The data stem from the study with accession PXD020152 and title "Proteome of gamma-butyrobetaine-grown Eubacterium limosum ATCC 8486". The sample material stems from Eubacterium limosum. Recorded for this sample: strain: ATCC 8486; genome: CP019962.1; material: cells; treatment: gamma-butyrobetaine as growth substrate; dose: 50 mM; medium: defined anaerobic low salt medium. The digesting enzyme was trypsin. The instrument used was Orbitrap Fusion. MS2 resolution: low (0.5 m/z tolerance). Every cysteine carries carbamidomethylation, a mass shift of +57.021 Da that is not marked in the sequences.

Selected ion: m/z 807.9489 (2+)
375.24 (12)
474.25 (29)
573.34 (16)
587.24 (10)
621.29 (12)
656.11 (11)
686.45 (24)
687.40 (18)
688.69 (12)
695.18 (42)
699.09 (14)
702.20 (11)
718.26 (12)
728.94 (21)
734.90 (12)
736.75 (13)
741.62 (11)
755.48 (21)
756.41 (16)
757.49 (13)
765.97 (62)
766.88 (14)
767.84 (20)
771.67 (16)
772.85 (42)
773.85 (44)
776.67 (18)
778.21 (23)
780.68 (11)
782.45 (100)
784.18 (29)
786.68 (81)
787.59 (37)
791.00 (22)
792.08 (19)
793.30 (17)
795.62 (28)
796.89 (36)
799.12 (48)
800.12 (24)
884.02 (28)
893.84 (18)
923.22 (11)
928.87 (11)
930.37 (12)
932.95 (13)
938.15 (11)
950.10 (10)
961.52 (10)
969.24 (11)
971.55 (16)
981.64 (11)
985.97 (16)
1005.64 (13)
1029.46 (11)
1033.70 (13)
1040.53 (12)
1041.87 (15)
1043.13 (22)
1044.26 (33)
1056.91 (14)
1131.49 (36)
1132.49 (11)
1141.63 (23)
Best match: IISGLCDGLLVVEAR
Probability: 99%
Next best: none
Mass error: +1.3 ppm; Backbone bonds with an ion: 7 of 14; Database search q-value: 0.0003
Peak assignments:
y3+ 375.24
y4+ 474.25
y5+ 573.34
y6+ 686.45
y13++ 695.18
y7-NH3+ 782.45
p-H2O++ 799.12
y9+ 971.55
y10+ 1131.49
y10+ iso1 1132.49
b11+ 1141.63